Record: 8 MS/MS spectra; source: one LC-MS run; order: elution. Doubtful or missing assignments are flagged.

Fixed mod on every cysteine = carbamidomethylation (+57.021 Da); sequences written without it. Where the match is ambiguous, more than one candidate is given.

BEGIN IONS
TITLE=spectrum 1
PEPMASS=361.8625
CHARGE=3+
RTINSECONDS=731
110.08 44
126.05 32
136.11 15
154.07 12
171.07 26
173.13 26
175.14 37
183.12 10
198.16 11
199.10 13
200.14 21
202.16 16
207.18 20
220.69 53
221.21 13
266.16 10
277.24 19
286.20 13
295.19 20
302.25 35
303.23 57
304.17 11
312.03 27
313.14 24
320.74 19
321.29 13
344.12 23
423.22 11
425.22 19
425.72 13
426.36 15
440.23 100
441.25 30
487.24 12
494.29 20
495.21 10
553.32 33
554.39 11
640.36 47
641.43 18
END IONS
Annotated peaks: 175.14 = y1 +R; 303.23 = y2 +Q; 440.23 = y3 +H; 220.69 = y3++; 553.32 = y4 +I; 277.24 = y4++; 640.36 = y5 +S; 320.74 = y5++; 286.20 = y2-NH3; 423.22 = y3-NH3; 199.10 = b2-NH3; 302.25 = a3; 425.22 = b4-H2O or y7-H2O++; 110.08 = imm H; 441.25 = y3 13C; 554.39 = y4 13C; 641.43 = y5 13C
Best candidate: QSNLSIHQR isolated at M+1 (0.99)
Formula: C44H75N17O15 | Observed mass: 1082.566 Da (M+1 peak)

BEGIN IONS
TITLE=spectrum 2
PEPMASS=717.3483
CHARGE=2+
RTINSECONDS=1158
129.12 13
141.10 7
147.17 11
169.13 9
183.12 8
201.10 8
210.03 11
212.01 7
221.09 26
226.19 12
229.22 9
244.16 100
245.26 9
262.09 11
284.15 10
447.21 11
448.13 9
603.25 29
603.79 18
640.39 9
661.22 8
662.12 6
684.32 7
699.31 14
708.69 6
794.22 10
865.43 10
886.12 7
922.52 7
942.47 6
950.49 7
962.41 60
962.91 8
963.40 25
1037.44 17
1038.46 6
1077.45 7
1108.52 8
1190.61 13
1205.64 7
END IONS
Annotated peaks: 147.17 = y1 +K; 244.16 = y2 +P; 865.43 = y7; 922.52 = y8 +G; 1037.44 = y9 +N(+0.98); 1108.52 = y10 +A; 1205.64 = y11 +P; 603.25 = y11++; 229.22 = b2 +ID; 1190.61 = b11; 129.12 = y1-H2O; 226.19 = y2-H2O; 212.01 = b2-NH3; 201.10 = a2; 1038.46 = y9 13C
Best candidate: IDPAN(+0.98)GNTKYDPK (0.98)
Formula: C62H96N16O23 | Observed mass: 1432.682 Da

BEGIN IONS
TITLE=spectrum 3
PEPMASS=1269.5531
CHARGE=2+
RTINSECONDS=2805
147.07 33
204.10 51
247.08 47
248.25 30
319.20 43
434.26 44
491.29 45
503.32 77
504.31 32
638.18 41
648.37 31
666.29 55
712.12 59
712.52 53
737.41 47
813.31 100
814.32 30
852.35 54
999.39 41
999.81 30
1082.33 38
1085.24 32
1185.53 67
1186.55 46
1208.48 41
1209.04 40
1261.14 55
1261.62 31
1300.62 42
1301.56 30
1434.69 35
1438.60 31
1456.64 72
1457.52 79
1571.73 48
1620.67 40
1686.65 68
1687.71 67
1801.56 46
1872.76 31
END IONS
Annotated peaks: 147.07 = y1 +K; 319.20 = y3 +AT; 434.26 = y4 +D; 712.12 = y6 +YD; 813.31 = y7 +T; 999.39 = y8 +W; 1185.53 = y10 +GE; 1300.62 = y11 +D; 1456.64 = y13 +GV; 1571.73 = y14 +N(+0.98); 1686.65 = y15 +D; 1801.56 = y16 +N(+0.98); 1872.76 = y17 +A; 247.08 = b2 +VF; 503.32 = b4 +KQ; 666.29 = b5 +Y; 737.41 = b6 +A; 852.35 = b7 +N(+0.98); 1082.33 = b9 +DN(+0.98); 648.37 = b5-H2O; 504.31 = b4 13C; 814.32 = y7 13C; 1186.55 = y10 13C; 1301.56 = y11 13C; 1457.52 = y13 13C; 1687.71 = y15 13C
Best candidate: VFKQYAN(+0.98)DN(+0.98)GVDGEWTYDDATK (0.98)
Formula: C112H156N26O42 | Taxon: Streptococcus sp. | Observed mass: 2537.092 Da

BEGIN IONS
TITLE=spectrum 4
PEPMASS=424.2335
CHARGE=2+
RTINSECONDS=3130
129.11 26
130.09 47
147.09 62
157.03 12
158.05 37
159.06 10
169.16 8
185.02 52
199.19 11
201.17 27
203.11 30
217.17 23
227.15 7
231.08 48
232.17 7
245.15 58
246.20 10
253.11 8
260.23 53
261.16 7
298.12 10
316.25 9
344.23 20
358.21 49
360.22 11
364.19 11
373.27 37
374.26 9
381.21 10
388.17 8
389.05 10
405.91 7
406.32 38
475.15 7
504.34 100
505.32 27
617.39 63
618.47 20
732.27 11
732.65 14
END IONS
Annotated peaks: 147.09 = y1 +K; 260.23 = y2 +I; 373.27 = y3 +L; 504.34 = y4 +M; 617.39 = y5 +I; 231.08 = b2 +N(+0.98)D; 344.23 = b3 +I; 475.15 = b4 +M; 129.11 = y1-H2O; 130.09 = y1-NH3; 203.11 = a2; 316.25 = a3; 374.26 = y3 13C; 505.32 = y4 13C; 618.47 = y5 13C
Best candidate: N(+0.98)DIMLIK (0.95)
Formula: C37H66N8O12S | Observed mass: 846.452 Da

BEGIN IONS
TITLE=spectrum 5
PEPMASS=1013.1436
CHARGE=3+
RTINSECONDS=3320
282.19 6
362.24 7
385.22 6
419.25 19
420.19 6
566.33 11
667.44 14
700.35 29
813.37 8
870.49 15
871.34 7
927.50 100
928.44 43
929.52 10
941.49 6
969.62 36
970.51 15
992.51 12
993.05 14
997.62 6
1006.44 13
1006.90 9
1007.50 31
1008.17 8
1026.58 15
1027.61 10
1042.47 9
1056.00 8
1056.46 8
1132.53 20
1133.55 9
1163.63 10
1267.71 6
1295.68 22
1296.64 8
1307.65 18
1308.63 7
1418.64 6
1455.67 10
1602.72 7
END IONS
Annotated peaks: 362.24 = y4; 419.25 = y5 +G; 566.33 = y6 +F; 667.44 = y7 +T; 927.50 = y9 +PY; 1026.58 = y10 +V; 1163.63 = y11 +H; 1307.65 = y13 +GS; 385.22 = b3 +RVE; 700.35 = b6 +AED; 870.49 = b8 +LG; 969.62 = b9 +V; 1132.53 = b10 +Y; 1295.68 = b11 +Y; 1455.67 = b12 +C; 1602.72 = b13 +F; 1006.44 = b17++; 1056.46 = b18++ +V; 1418.64 = y14-NH3; 997.62 = b17-H2O++; 941.49 = a9; 1267.71 = a11; 1007.50 = precursor-H2O+++; 420.19 = y5 13C; 871.34 = b8 13C; 928.44 = y9 13C; 970.51 = b9 13C; 1027.61 = y10 13C; 1133.55 = b10 13C; 1296.64 = b11 13C; 1308.63 = y13 13C
Best candidate: RVEAEDLGVYYCFQGSHVPYTFGGGTK (0.99)
Formula: C137H197N35O42S | Observed mass: 3036.409 Da

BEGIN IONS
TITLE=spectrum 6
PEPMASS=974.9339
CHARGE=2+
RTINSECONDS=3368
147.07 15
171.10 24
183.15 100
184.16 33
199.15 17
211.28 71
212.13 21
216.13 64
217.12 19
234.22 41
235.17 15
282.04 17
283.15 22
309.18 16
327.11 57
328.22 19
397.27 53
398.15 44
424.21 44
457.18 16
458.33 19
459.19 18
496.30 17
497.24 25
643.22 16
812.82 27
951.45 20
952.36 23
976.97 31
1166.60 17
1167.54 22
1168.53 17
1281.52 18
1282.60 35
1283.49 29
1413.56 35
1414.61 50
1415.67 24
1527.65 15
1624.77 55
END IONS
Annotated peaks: 147.07 = y1 +K; 234.22 = y2 +S; 397.27 = y3 +Y; 496.30 = y4 +V; 643.22 = y5 +F; 1166.60 = y10; 1281.52 = y11 +D; 216.13 = b2 +NT; 327.11 = b3 +Q(-17.03); 424.21 = b4 +P; 199.15 = b2-NH3; 309.18 = b3-H2O
Best candidate: NTQ(-17.03)PIMDTDGSYFVYSK (0.45); alternatively N(-17.03)TQPIMDTDGSYFVYSK (0.30); alternatively anything else (0.25)
Observed mass: 1947.853 Da

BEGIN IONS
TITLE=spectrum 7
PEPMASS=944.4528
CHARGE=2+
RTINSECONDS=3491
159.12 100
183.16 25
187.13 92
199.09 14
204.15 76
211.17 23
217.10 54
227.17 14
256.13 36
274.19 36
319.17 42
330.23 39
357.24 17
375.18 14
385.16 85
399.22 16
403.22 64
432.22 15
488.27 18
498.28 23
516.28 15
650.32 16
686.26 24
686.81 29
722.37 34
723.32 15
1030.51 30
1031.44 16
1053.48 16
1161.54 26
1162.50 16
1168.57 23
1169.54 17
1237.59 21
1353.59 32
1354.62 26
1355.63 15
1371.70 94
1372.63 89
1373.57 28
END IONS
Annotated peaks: 319.17 = y3 +TAK; 274.19 = b2 +WS; 432.22 = b4 +GT; 1353.59 = b12; 516.28 = y5-H2O; 256.13 = b2-H2O
Best candidate: WSGTTSSKRM(+15.99)SQSQTAK isolated at M+1 (0.65); alternatively WSGTTSSKRM(+15.99)SQ(+0.98)SQTAK (0.05); alternatively anything else (0.30)
Observed mass: 1886.891 Da (M+1 peak)

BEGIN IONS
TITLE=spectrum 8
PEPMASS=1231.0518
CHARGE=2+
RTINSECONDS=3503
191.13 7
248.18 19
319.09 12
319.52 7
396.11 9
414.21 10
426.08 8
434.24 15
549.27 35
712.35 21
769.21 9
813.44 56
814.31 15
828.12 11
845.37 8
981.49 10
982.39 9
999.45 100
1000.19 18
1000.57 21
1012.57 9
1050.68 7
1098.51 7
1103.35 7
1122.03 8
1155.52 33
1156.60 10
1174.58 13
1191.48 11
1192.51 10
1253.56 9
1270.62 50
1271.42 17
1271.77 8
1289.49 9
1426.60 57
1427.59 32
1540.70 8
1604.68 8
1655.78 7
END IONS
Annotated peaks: 248.18 = y2 +TK; 434.24 = y4 +DA; 549.27 = y5 +D; 712.35 = y6 +Y; 813.44 = y7 +T; 999.45 = y8 +W; 1098.51 = y9 +V; 1155.52 = y10 +G; 1270.62 = y11 +D; 1426.60 = y13 +GV; 1540.70 = y14 +N; 1655.78 = y15 +D; 1122.03 = y20++; 1191.48 = b11; 981.49 = y8-H2O; 1253.56 = y11-NH3; 1174.58 = b11-NH3; 1289.49 = b12-NH3; 191.13 = a2; 319.09 = y3 or a3; 814.31 = y7 13C; 1156.60 = y10 13C; 1192.51 = b11 13C; 1271.42 = y11 13C; 1427.59 = y13 13C
Best candidate: AFKQYAN(-17.03)DNGVDGVWTYDDATK (0.25); alternatively AFKQ(-17.03)YANDNGVDGVWTYDDATK (0.20); alternatively anything else (0.55)
Observed mass: 2460.089 Da

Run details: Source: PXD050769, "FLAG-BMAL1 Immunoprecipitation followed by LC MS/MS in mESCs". Derived from Mus musculus. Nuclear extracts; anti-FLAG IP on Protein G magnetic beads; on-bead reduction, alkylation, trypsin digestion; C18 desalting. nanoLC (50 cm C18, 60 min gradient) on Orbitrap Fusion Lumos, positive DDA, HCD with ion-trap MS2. Sample conditions: strain: JM8 embryonic stem cells; material: nuclear extract; treatment: anti-FLAG immunoprecipitation; extract: anti-FLAG pull-down, on-bead tryptic digest. For digestion, trypsin was used. The spectra were recorded with HCD fragmentation. Low-resolution MS/MS; allow 0.5 m/z on fragment masses.